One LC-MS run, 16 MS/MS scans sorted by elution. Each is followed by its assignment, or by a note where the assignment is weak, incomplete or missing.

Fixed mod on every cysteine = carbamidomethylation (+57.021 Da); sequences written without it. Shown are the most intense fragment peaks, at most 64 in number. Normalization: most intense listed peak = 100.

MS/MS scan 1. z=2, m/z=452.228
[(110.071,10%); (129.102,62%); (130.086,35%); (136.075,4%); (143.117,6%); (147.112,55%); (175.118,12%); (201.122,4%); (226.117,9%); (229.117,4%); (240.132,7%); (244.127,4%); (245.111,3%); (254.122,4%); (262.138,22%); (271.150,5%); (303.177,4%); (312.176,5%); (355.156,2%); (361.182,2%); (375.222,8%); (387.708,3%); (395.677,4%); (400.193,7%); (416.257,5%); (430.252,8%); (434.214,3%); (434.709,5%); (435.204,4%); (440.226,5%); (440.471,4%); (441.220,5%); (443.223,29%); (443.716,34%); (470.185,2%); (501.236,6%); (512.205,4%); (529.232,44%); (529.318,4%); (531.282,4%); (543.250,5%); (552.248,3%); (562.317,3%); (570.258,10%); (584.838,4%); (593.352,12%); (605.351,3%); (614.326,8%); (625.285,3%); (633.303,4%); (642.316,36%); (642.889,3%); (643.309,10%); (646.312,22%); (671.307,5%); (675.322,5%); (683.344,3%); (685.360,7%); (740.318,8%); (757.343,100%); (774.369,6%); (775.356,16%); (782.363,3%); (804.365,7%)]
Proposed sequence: NREELDK
Confidence in the match: likely
Alternative assignments: none found
Peaks accounted for:
129.10  y1-H2O+
130.09  y1-NH3+
147.11  y1+
201.12  internal LD-CO
229.12  internal LD
244.13  y2-H2O+
245.11  y2-NH3+
254.12  b2-NH3+
262.14  y2+
271.15  b2+
375.22  y3+
400.19  b3+
443.22  parent-H2O++
443.72  parent-NH3++
501.24  a4+
512.21  b4-NH3+
529.23  b4+
614.33  a5+
625.29  b5-NH3+
633.30  y5+
642.32  b5+
740.32  b6-NH3+
757.34  b6+

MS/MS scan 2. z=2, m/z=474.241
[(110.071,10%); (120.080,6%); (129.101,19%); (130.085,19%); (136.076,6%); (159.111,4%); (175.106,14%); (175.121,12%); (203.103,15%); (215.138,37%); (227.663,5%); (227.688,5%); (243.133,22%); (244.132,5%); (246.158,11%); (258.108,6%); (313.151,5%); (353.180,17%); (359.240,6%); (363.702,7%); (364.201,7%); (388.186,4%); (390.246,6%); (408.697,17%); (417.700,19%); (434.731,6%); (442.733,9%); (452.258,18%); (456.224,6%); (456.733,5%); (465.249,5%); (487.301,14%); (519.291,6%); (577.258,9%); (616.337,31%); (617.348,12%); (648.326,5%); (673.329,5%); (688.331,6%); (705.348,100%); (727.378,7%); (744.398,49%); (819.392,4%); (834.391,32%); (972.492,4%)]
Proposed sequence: not identified

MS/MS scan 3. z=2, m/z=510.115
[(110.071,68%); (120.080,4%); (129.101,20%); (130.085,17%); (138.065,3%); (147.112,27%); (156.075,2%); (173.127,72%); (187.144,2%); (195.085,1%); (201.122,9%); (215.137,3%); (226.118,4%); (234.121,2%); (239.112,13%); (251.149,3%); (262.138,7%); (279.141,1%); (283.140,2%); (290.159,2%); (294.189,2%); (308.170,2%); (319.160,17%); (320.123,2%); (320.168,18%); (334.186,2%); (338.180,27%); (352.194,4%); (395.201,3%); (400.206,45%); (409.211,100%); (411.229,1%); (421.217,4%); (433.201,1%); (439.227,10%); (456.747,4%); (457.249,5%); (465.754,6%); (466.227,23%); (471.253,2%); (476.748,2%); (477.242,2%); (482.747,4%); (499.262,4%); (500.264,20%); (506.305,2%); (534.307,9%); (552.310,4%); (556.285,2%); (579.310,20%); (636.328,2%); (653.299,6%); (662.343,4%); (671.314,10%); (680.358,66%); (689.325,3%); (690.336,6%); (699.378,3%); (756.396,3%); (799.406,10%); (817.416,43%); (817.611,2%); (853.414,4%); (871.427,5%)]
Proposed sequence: unassigned
Part of the spectrum fits: SLHTLFGDK [z=2] - y1+ 147.11, b2+ 201.12, y2+ 262.14, y3+ 319.16, b3+ 338.18, b4+ 439.23, y4+ 466.23, b5+ 552.31, y5+ 579.31, y6+ 680.36, b6+ 699.38, y7+ 817.42, b8+ 871.43

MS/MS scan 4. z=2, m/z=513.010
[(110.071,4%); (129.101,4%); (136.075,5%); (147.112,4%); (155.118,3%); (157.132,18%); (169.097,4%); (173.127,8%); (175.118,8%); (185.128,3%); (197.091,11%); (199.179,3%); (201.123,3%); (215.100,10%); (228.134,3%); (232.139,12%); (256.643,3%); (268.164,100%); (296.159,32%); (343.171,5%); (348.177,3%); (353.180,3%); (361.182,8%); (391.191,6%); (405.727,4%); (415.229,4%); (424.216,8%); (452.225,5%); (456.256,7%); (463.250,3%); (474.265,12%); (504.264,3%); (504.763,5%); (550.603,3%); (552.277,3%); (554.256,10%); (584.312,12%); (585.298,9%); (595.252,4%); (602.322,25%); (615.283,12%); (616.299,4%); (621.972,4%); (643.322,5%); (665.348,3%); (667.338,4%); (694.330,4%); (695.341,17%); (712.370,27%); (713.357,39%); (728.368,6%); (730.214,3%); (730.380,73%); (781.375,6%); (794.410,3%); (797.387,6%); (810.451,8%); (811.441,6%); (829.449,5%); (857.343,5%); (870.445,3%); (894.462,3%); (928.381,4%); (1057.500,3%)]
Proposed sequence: not identified
Part of the spectrum fits: KTGQPMINLYTDR [z=3] - y1+ 175.12, y3+ 391.19, b4+ 415.23, y4+ 554.26, b6+ 643.32, y5+ 667.34, b8+ 870.45, y7+ 894.46

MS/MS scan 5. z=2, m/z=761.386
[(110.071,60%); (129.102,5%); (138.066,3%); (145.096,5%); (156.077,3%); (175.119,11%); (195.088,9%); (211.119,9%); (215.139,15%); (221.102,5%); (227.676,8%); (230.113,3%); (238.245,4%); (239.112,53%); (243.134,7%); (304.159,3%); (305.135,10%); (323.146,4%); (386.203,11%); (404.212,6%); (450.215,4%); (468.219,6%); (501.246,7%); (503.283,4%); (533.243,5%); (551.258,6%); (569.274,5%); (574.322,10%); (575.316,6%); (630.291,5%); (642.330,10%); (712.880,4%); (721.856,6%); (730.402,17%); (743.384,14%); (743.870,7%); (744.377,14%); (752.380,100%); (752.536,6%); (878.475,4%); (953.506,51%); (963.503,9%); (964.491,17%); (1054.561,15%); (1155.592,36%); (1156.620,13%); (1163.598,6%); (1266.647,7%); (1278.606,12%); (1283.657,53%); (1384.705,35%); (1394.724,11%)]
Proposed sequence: no reliable match

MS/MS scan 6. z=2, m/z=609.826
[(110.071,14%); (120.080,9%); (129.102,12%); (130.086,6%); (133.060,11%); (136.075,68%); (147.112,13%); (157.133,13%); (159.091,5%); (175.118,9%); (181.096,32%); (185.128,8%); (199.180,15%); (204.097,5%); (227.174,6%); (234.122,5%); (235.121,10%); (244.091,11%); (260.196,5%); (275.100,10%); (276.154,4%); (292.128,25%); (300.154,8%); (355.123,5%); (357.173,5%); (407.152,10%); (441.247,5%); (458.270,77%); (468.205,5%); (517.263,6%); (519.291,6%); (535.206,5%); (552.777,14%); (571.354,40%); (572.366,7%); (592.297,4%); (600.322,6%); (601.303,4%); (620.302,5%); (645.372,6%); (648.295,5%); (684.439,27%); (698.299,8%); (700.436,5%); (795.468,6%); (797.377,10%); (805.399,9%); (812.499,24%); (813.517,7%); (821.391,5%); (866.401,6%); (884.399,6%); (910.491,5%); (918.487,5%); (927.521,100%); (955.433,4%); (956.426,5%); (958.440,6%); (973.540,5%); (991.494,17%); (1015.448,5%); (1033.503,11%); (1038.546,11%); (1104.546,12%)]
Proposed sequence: unidentified

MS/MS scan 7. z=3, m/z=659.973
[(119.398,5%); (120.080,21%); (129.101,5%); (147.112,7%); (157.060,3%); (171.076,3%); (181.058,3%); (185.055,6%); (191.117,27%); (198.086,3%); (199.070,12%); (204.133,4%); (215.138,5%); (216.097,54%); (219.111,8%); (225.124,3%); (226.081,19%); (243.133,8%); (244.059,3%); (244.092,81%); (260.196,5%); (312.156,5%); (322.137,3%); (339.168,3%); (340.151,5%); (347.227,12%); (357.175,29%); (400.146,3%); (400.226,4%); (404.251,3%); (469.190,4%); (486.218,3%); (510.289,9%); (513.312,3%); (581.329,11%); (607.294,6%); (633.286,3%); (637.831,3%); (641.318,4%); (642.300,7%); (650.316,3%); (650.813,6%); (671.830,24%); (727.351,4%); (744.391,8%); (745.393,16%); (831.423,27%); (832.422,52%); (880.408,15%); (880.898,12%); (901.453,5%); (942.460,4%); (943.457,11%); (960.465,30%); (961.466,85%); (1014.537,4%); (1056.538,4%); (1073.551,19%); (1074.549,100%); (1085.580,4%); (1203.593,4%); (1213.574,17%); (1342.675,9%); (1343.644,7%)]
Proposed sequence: not identified

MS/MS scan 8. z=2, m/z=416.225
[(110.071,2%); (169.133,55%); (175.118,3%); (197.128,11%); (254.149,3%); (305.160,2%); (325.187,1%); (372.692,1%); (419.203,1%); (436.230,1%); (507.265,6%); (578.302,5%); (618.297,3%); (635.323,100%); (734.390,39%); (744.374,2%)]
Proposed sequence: not identified

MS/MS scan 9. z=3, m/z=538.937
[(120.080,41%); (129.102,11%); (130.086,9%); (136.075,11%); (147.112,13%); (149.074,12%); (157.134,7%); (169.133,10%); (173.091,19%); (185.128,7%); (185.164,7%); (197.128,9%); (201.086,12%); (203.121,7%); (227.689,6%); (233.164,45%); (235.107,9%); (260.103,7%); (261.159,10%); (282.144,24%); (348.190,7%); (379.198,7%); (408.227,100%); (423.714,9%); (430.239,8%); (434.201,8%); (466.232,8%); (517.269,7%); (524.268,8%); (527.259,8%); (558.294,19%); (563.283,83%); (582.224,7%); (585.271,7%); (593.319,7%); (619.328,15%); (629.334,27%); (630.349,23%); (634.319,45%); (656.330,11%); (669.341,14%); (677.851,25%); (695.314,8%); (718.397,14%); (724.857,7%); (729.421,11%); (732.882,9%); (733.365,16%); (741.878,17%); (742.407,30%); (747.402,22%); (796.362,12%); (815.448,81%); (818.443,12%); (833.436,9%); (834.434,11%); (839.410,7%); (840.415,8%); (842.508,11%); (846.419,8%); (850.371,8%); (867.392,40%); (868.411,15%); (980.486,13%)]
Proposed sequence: no confident match

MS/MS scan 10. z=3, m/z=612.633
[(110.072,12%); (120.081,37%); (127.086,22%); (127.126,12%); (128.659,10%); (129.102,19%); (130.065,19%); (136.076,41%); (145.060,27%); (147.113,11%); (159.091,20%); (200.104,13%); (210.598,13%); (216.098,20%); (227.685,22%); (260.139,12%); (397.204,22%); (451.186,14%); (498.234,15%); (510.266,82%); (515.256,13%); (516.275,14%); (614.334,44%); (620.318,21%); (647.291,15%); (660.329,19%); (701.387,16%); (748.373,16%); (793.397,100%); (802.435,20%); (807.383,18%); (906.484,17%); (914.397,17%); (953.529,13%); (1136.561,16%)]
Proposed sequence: no confident match

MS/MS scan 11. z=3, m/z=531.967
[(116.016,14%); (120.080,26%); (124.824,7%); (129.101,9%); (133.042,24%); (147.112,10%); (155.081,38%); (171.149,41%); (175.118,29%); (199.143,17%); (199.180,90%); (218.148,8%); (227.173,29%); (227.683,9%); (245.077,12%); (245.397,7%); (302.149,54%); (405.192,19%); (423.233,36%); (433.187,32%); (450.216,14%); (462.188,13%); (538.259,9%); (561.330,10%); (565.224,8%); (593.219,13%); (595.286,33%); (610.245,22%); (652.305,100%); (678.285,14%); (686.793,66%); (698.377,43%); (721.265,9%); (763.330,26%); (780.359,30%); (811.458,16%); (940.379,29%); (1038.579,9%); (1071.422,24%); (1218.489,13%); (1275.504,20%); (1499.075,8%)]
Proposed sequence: VVDELNLLHTELAK
Confidence in the match: very likely
Alternative assignments: none found
Calculated mass: 1592.8774 Da
Peaks accounted for:
129.10  y1-H2O+
147.11  y1+
171.15  a2+
199.14  b2+
218.15  y2+
561.33  y5+
698.38  y6+
811.46  y7+
1038.58  y9+

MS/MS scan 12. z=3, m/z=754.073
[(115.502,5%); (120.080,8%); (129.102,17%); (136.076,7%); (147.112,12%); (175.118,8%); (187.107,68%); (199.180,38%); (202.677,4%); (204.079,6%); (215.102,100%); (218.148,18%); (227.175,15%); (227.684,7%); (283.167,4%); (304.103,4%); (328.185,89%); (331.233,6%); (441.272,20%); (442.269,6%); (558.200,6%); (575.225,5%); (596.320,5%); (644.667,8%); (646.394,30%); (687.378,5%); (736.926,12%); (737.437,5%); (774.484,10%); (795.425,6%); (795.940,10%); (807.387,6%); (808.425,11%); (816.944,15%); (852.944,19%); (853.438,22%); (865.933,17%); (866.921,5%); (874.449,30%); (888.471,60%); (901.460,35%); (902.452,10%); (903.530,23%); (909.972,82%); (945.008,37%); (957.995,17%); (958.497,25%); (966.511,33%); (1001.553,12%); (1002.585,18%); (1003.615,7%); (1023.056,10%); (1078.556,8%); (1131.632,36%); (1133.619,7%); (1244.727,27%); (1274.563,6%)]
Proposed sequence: none found

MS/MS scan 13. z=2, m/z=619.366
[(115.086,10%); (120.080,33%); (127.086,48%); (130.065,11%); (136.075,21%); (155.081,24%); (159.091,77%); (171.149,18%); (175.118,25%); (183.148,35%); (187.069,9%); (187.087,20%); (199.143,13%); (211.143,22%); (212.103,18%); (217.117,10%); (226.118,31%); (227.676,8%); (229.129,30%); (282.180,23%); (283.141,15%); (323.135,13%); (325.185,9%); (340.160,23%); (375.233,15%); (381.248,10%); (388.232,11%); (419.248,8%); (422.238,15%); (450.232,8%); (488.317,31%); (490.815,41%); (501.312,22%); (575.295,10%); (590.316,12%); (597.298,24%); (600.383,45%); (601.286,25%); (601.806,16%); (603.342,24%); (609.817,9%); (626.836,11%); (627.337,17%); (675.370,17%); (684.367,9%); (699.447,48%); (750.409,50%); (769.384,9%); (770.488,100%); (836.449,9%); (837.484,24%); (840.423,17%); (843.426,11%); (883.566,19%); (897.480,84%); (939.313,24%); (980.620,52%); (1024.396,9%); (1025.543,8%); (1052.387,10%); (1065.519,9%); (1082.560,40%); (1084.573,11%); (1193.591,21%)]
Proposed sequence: unknown

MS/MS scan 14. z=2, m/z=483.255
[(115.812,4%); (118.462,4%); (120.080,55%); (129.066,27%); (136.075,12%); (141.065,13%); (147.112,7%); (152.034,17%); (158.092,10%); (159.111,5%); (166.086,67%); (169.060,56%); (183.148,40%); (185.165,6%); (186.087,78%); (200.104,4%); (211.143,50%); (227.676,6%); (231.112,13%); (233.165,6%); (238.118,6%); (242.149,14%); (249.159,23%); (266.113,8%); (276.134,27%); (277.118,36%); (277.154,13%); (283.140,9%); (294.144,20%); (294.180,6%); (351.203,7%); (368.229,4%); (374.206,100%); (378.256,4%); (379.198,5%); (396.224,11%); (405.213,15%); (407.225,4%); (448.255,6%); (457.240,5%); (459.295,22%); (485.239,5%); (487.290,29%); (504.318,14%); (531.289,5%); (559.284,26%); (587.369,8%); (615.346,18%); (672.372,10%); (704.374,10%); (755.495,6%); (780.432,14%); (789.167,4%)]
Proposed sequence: no reliable match

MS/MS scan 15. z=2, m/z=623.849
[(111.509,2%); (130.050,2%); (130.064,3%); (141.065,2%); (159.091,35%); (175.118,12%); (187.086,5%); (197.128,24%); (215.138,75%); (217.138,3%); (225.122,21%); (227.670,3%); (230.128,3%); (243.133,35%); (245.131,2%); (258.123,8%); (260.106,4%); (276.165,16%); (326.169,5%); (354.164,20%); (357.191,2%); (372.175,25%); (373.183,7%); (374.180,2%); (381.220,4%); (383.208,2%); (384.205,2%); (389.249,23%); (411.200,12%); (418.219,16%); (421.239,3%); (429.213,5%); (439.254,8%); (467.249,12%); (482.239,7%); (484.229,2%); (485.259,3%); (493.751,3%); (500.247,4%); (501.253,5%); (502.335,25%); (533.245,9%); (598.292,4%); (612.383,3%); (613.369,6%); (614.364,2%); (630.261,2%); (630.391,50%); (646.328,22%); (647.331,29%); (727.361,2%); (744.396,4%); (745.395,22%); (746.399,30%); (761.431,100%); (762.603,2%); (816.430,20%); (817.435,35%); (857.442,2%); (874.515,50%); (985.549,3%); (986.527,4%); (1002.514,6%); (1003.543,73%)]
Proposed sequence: no confident match

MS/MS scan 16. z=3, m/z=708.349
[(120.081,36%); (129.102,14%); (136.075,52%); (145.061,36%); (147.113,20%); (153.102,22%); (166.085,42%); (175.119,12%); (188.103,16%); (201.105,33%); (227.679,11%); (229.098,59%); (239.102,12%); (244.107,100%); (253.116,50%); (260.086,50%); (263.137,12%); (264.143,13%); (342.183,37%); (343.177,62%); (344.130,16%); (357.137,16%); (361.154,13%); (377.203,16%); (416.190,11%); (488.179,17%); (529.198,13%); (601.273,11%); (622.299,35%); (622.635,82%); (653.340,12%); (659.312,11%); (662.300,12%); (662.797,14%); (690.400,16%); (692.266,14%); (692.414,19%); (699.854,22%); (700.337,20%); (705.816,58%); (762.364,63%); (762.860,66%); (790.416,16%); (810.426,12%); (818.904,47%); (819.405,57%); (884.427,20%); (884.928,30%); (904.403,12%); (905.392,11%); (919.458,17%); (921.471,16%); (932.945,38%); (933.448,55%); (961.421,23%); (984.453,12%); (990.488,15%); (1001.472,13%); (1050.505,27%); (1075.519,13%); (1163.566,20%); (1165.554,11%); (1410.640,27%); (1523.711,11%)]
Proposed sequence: unassigned

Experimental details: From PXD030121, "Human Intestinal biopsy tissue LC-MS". The sample derives from Homo sapiens. Recorded for this sample: material: colon biopsy tissue; clinical group: severe ulcerative colitis; treatment: none (no infliximab history). For digestion, trypsin was used. The mass spectrometer used was Orbitrap Exploris 480, with HCD as the fragmentation method.